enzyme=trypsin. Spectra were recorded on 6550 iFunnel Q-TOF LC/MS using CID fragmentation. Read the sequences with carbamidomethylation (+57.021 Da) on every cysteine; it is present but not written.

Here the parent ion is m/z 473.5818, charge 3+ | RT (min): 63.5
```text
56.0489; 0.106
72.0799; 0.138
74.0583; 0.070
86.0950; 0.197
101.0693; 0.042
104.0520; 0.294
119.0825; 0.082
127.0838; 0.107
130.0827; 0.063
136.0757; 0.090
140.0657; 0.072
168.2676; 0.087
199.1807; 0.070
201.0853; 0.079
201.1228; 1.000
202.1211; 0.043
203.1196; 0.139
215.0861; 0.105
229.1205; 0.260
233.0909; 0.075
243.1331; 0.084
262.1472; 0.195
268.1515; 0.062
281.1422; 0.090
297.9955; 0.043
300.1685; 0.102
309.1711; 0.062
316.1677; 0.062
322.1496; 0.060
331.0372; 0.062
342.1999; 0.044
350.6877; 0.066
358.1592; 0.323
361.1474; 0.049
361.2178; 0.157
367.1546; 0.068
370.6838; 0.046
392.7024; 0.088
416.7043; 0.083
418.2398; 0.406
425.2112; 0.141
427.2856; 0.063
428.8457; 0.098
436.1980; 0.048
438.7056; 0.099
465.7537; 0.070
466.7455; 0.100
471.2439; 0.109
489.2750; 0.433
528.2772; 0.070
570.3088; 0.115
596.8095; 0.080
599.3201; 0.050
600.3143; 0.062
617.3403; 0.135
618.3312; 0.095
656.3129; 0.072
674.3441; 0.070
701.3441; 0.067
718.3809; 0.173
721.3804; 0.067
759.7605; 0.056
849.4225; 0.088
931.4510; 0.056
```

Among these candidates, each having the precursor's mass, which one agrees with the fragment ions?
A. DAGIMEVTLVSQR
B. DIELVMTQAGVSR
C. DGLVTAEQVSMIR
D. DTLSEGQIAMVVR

(B)
Matched fragment ions of the b and y series: 1 for A, 14 for B, 0 for C and 0 for D.

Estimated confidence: 99%
Peak identities: y2 262.1472, y3 361.2178, y4 418.2398, y5 489.2750, y6 617.3403, y6(2+) 309.1711, y7 718.3809, y8 849.4225, y8(2+) 425.2112, b2 229.1205, b3 358.1592, b4 471.2439, b5 570.3088, b6 701.3441, y6-18 599.3201, y6-17 600.3143, y6-18(2+) 300.1685, y7-18(2+) 350.6877, y8-17(2+) 416.7043, y9-17 931.4510, a2 201.1228, internal IE 243.1331, internal ELV 342.1999, imm V 72.0799, imm T 74.0583, imm L/I 86.0950, imm Q 101.0693, imm M 104.0520